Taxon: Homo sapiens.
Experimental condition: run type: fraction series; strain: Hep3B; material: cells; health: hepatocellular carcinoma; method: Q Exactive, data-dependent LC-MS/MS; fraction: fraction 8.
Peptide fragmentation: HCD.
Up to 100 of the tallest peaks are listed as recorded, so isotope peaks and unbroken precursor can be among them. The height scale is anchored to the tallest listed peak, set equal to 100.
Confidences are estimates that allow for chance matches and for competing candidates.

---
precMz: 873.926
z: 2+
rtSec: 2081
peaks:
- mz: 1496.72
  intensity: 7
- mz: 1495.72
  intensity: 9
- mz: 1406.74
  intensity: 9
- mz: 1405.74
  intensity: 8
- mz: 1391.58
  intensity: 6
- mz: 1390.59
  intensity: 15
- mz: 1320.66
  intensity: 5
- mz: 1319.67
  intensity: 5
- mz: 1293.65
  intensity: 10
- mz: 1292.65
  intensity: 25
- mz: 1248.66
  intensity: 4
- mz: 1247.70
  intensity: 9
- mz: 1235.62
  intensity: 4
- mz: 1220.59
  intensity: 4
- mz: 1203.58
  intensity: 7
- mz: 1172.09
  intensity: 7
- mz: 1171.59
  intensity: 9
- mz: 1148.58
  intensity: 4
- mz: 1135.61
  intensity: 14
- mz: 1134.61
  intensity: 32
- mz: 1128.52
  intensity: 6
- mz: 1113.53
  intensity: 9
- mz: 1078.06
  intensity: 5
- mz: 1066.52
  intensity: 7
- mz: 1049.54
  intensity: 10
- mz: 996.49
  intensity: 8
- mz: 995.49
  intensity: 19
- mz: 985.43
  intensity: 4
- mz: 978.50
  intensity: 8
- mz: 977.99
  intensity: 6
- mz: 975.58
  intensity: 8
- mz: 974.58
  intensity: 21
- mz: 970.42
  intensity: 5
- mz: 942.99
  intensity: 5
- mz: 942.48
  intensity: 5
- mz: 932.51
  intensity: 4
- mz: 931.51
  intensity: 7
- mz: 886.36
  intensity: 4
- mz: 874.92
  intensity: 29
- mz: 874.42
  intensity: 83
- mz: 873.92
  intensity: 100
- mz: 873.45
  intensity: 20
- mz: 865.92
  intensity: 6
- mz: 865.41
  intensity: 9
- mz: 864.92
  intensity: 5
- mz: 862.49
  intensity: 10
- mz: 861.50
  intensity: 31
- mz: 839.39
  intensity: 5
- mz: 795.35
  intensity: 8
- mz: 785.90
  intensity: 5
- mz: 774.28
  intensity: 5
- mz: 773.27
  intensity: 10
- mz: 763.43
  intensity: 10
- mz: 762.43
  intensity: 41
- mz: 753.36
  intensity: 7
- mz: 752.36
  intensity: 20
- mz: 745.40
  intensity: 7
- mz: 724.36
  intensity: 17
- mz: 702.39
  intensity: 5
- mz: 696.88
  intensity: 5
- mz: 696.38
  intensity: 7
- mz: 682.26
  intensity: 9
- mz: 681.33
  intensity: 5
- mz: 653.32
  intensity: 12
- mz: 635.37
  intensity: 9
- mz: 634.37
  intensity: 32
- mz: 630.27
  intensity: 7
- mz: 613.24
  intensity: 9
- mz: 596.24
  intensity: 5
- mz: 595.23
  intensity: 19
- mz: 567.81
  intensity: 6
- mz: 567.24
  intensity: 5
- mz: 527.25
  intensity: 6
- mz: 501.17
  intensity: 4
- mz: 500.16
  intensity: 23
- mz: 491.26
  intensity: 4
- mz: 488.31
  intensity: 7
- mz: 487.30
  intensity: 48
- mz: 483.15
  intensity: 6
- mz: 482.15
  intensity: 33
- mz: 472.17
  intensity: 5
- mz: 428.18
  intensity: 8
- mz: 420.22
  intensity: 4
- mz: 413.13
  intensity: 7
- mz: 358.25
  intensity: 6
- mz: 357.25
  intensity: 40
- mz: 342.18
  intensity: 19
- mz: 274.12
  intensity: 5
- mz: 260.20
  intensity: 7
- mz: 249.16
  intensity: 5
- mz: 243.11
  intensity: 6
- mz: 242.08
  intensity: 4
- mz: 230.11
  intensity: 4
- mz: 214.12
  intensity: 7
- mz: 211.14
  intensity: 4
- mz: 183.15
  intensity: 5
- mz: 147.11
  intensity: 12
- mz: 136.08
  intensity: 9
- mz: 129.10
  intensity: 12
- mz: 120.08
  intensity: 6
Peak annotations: 147.11 = y1 | 487.30 = y4 | 634.37 = y5 | 762.43 = y6 | 861.50 = y7 | 974.58 = y8 | 1134.61 = y9 | 567.81 = y9^2 | 1247.70 = y10 | 696.38 = y12^2 | 413.13 = b4 | 500.16 = b5 | 613.24 = b6 | 773.27 = b7 | 886.36 = b8 | 985.43 = b9 | 129.10 = y1-H2O | 745.40 = y6-NH3 | 482.15 = b5-H2O | 595.23 = b6-H2O | 472.17 = a5 | 864.92 = precursor-H2O^2 | 865.41 = precursor-NH3^2 | 873.92 = precursor^2 | 274.12 = internal LC(+57.02) | 120.08 = F immonium | 483.15 = b5-H2O 13C | 488.31 = y4 13C | 501.17 = b5 13C | 596.24 = b6-H2O 13C | 635.37 = y5 13C | 696.88 = y12^2 13C | 763.43 = y6 13C | 862.49 = y7 13C | 865.92 = precursor-NH3^2 13C | 874.42 = precursor^2 13C | 874.92 = precursor^2 13C2 | 975.58 = y8 13C | 1135.61 = y9 13C
Peptide call: (-17.03)-QEDGSLC(+57.02)LVQFPSRK [99%]
Mods: cyclisation to pyroglutamate on the N-terminus and carbamidomethylation on C7
Formula: C75H119N21O25S
Organism: Homo sapiens
Order not shown by the fragments: Q1-D3, P12-R14